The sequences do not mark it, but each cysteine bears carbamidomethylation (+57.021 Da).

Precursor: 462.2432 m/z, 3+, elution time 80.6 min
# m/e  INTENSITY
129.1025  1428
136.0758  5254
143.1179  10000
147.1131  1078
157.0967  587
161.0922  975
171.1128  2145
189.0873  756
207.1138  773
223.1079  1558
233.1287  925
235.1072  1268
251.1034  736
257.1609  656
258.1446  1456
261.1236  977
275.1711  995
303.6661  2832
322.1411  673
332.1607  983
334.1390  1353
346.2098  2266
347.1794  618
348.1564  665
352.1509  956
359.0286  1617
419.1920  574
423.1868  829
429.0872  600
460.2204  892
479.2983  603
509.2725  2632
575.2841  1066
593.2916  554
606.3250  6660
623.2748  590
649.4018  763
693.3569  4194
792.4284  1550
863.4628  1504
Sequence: GITSYAVSPYAQK
Est. probability: 0.99
Mods: none
Chemical formula: C63H97N15O20
Calculated monoisotopic mass: 1383.7034 Da
Explained intensity: 93%
Backbone bonds with an ion: 9 of 12
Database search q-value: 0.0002
Precursor neutral mass: 1383.708 Da
Ions assigned: a2+ (143.1179) | y5+ (606.3250) | immonium Y (136.0758) | y6+ (693.3569) | y5++ (303.6661) | y4+ (509.2725) | y3+ (346.2098) | b2+ (171.1128) | int(SY-CO) (223.1079) | y7+ (792.4284) | y8+ (863.4628) | y2-NH3+ (258.1446) | y1-H2O+ (129.1025) | int(TSY-H2O) (334.1390) | int(YA) (235.1072) | y1+ (147.1131) | b6-H2O+ (575.2841) | y2+ (275.1711) | int(PYA) (332.1607) | int(PY) (261.1236) | int(TS-CO) (161.0922) | int(TSY) (352.1509) | int(PY-CO) (233.1287) | int(PYAQ) (460.2204) | int(TSYA) (423.1868) | int(YA-CO) (207.1138) | int(TS) (189.0873) | int(SY) (251.1034) | int(SYA) (322.1411) | int(SPY) (348.1564) | y2-H2O+ (257.1609) | y6++ (347.1794) | int(SPYA) (419.1920) | b6+ (593.2916)

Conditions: Sample organism: Saccharomyces cerevisiae. Conditions of this sample: material: mitochondria. Digestion enzyme: trypsin. Analysis was carried out on Orbitrap Exploris 480.